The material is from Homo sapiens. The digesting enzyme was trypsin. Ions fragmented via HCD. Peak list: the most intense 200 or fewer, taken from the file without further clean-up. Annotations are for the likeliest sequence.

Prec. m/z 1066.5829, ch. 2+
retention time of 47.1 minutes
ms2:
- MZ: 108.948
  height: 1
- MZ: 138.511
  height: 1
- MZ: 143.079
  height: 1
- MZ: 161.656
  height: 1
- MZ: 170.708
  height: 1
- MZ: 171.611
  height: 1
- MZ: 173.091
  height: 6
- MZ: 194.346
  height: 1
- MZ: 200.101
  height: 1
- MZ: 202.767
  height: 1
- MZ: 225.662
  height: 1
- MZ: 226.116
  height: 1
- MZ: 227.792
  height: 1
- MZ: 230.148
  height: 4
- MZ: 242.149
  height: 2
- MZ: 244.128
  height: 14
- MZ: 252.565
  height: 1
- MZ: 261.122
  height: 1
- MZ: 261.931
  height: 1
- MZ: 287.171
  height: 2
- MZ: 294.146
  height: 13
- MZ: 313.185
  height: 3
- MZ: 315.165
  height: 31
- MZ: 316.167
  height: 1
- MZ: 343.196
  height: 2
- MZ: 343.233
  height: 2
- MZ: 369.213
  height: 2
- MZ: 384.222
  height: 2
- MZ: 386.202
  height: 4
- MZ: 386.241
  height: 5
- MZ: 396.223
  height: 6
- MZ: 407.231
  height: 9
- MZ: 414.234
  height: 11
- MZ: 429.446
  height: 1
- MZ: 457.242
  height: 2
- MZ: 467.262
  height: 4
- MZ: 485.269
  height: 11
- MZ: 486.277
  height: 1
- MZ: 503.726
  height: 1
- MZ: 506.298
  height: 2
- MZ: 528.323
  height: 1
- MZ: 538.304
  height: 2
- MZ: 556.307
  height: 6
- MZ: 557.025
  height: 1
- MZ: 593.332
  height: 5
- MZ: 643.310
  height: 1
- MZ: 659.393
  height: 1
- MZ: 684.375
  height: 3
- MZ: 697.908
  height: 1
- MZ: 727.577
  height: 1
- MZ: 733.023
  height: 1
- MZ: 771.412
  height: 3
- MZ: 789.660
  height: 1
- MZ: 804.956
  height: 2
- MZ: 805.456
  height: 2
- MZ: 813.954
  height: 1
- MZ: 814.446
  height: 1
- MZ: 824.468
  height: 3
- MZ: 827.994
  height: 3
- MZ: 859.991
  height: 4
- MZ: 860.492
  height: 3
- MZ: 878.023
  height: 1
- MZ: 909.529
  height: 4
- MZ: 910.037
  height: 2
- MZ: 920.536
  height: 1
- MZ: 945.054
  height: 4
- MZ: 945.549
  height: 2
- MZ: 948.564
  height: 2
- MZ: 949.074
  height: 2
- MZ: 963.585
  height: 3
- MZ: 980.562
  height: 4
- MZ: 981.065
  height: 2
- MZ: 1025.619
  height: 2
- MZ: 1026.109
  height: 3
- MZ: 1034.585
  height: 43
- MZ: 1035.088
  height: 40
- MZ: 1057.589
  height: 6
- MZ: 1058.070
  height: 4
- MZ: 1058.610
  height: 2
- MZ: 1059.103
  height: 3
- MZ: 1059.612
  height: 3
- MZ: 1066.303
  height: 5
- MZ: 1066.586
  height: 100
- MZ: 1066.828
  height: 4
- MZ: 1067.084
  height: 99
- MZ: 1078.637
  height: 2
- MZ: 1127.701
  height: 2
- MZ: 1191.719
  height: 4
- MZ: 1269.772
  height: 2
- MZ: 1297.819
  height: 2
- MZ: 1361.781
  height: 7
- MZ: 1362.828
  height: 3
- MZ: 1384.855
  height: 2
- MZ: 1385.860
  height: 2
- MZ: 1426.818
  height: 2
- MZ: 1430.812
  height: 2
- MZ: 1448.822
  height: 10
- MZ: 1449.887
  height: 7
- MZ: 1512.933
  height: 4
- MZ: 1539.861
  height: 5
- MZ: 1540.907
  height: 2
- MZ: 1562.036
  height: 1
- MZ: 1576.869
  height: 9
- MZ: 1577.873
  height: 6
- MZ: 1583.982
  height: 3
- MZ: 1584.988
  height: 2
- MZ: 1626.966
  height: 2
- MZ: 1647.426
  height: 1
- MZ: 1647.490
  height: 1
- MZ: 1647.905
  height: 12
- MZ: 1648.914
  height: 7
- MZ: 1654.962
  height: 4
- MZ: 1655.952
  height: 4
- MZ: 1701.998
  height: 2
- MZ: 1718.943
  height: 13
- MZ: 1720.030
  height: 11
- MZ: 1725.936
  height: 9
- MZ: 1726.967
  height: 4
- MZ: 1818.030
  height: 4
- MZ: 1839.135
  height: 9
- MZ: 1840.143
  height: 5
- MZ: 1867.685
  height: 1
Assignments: {"294.146": "y2 +M(ox)K", "407.231": "y3 +I", "506.298": "y4 +V", "593.332": "y5 +S", "1361.781": "y12", "1448.822": "y13 +S", "1576.869": "y14 +Q", "1647.905": "y15 +A", "824.468": "y15 2+", "1718.943": "y16 +A", "859.991": "y16 2+", "1818.030": "y17 +V", "909.529": "y17 2+", "980.562": "y19 2+ +AA", "173.091": "b2 +TA", "244.128": "b3 +A", "315.165": "b4 +A", "414.234": "b5 +V", "485.269": "b6 +A", "556.307": "b7 +A", "684.375": "b8 +Q", "771.412": "b9 +S", "1539.861": "b16", "813.954": "b17 2+ +S", "1725.936": "b18 +V", "230.148": "y2-CH4SO", "343.233": "y3-CH4SO", "1430.812": "y13-H2O", "226.116": "b3-H2O", "396.223": "b5-H2O", "467.262": "b6-H2O", "538.304": "b7-H2O", "287.171": "a4", "386.241": "a5", "1034.585": "parent-CH4SO 2+", "1057.589": "parent-H2O 2+", "1058.070": "parent-NH3 2+", "1066.586": "parent 2+", "200.101": "int AQ", "242.149": "int AAV", "313.185": "int AAAV", "386.202": "int QSGI", "316.167": "b4 isotope", "486.277": "b6 isotope", "860.492": "y16 2+ isotope", "910.037": "y17 2+ isotope", "981.065": "y19 2+ isotope", "1035.088": "parent-CH4SO 2+ isotope", "1067.084": "parent 2+ isotope", "1577.873": "y14 isotope", "1648.914": "y15 isotope"}
Candidates:
* TAAAVAAQSGILDRTISVIM(ox)K: high
Mods: oxidation on M20
Precursor error: -7.4 ppm
Share of listed intensity explained: 77%
Bonds covered: 12 of 20
Source protein: Sulfide:quinone oxidoreductase, mitochondrial (SQOR, Q9Y6N5)
Taxon: Homo sapiens
Residues the ladder does not order: T1-A2, G10-I16, M20-K21